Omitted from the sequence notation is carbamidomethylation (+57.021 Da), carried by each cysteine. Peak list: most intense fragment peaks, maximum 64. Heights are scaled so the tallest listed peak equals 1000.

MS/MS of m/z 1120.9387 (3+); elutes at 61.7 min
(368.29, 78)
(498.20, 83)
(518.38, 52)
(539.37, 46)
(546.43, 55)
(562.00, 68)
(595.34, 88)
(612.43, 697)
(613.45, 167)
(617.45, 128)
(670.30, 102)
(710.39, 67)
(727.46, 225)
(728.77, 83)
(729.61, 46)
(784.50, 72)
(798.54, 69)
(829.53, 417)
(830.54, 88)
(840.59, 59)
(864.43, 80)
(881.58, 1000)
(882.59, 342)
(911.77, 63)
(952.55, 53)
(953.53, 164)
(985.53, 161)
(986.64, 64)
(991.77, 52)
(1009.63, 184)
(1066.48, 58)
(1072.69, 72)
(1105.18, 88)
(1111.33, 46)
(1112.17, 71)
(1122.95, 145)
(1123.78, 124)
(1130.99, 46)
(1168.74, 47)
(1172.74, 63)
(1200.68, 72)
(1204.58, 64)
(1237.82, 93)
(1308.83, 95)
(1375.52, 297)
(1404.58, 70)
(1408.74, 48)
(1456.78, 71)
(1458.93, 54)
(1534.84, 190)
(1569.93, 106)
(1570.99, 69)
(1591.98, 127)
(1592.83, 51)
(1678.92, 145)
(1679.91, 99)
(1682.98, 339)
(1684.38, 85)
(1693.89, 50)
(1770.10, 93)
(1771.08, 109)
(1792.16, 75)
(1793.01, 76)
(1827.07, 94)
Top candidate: RYIIAPDGVSQGQAILSGPEADIKPGN(deam)NLPLR
Probability correct: 80%
Not ruled out: RYIIAPDGVSQGQAILSGPEADIKPGNN(deam)LPLR (confidence 15%)
Explained peaks for the first candidate:
(368.29, 78) y(3)-17
(498.20, 83) ?
(518.38, 52) a(4)
(539.37, 46) ?
(546.43, 55) b(4)
(562.00, 68) y(10)(2+)
(595.34, 88) y(5)-17
(612.43, 697) y(5)
(613.45, 167) y(5) isotope
(617.45, 128) b(5)
(670.30, 102) ?
(710.39, 67) ?
(727.46, 225) y(6)
(728.77, 83) b(14)(2+)
(729.61, 46) ?
(784.50, 72) y(7)
(798.54, 69) ?
(829.53, 417) b(7)
(830.54, 88) b(7) isotope
(840.59, 59) ?
(864.43, 80) y(8)-17
(881.58, 1000) y(8)
(882.59, 342) y(8) isotope
(911.77, 63) ?
(952.55, 53) ?
(953.53, 164) ?
(985.53, 161) b(9)
(986.64, 64) b(9) isotope
(991.77, 52) ?
(1009.63, 184) y(9)
(1066.48, 58) ?
(1072.69, 72) b(10)
(1105.18, 88) ?
(1111.33, 46) b(22)-18(2+)
(1112.17, 71) ?
(1122.95, 145) ?
(1123.78, 124) ?
(1130.99, 46) ?
(1168.74, 47) ?
(1172.74, 63) a(11)
(1200.68, 72) b(11)
(1204.58, 64) ?
(1237.82, 93) y(11)
(1308.83, 95) y(12)
(1375.52, 297) b(27)(2+)
(1404.58, 70) ?
(1408.74, 48) ?
(1456.78, 71) b(14)
(1458.93, 54) ?
(1534.84, 190) y(14)
(1569.93, 106) b(15)
(1570.99, 69) b(15) isotope
(1591.98, 127) y(15)
(1592.83, 51) y(15) isotope
(1678.92, 145) y(16)
(1679.91, 99) y(16) isotope
(1682.98, 339) b(16)
(1684.38, 85) ?
(1693.89, 50) ?
(1770.10, 93) b(17)
(1771.08, 109) b(17) isotope
(1792.16, 75) y(17)
(1793.01, 76) y(17) isotope
(1827.07, 94) b(18)

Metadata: The sample analysed here came from Cutibacterium granulosum DSM 20700. The proteins underwent trypsin digestion. Acquired on Orbitrap Fusion Lumos with CID. Fragments were measured at unit resolution, so match them within 0.5 m/z.